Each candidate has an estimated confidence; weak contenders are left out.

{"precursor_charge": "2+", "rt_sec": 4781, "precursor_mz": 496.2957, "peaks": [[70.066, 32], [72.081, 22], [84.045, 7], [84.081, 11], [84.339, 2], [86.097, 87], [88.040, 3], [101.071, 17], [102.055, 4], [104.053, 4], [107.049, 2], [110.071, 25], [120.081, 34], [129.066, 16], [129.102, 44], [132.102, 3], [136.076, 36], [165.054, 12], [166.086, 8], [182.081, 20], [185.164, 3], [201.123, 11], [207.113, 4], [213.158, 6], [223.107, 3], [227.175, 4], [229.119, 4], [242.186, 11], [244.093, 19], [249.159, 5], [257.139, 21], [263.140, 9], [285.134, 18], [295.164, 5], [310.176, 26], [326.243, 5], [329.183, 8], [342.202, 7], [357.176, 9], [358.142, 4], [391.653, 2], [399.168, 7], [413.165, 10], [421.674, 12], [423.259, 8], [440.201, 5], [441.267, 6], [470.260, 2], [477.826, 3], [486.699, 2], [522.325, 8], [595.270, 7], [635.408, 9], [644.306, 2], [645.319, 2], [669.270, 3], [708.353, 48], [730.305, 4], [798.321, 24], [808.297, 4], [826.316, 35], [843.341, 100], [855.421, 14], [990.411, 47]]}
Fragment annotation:
182.081,y1 +Y
310.176,y2 +K
423.259,y3 +I
522.325,y4 +V
635.408,y5 +I
129.066,b2 +GA
244.093,b3 +D
357.176,b4 +I
470.260,b5 +I
101.071,a2
329.183,a4
326.243,internal IIV
342.202,internal DII
441.267,internal DIIV
72.081,imm V
84.081,imm K-NH3
86.097,imm L/I
88.040,imm D
136.076,imm Y
Best match: GADIIVIKY (confidence 0.99)
Matched intensity: 34%
Observed mass: 990.577 Da

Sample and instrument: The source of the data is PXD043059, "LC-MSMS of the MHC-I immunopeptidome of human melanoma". Sample source (organism): Homo sapiens. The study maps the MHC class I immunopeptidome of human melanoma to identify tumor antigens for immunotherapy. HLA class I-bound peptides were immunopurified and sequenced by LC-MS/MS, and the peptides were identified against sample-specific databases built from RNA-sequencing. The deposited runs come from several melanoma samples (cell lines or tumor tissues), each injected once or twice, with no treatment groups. Sample details: extract: MHC class I immunoprecipitated peptides. A protease was not used on the sample before the peptides were measured. Acquired on orbitrap.